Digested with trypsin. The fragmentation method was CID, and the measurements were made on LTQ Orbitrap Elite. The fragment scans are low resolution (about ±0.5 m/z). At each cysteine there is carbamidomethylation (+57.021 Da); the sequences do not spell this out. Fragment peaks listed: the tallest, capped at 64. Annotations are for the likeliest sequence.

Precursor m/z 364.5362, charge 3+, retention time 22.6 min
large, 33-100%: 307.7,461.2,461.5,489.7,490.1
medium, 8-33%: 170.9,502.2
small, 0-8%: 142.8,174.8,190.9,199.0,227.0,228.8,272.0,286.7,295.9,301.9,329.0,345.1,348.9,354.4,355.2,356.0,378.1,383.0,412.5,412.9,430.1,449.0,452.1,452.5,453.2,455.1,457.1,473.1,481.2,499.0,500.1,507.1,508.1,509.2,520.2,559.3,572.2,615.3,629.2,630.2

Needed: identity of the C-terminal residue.
Arginine (R)

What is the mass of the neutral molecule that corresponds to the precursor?
1090.587 Da [(m/z − 1.00728) × 3].

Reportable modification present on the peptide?
The answer is no.

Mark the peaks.
y3 = 345.1, y5 = 572.2, y5^2 = 286.7, y8^2 = 461.2, y8^3 = 307.7, y9^2 = 489.7, b2 = 170.9, b5 = 520.2, b5-H2O = 502.2

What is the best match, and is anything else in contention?
LGPDHVQAVR [secure]

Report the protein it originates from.
non-specific protein-tyrosine kinase (A4A59_25990, A0A154IDW1, Rhizobium leguminosarum), residues 331 to 340 (shared; other genes: 15).

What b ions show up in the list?
b2 and b5.

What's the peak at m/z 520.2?
m/z 520.2 = b5; the first 5 residues (LGPDH), charge 1+.

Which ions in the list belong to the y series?
y3, y5, y8 and y9.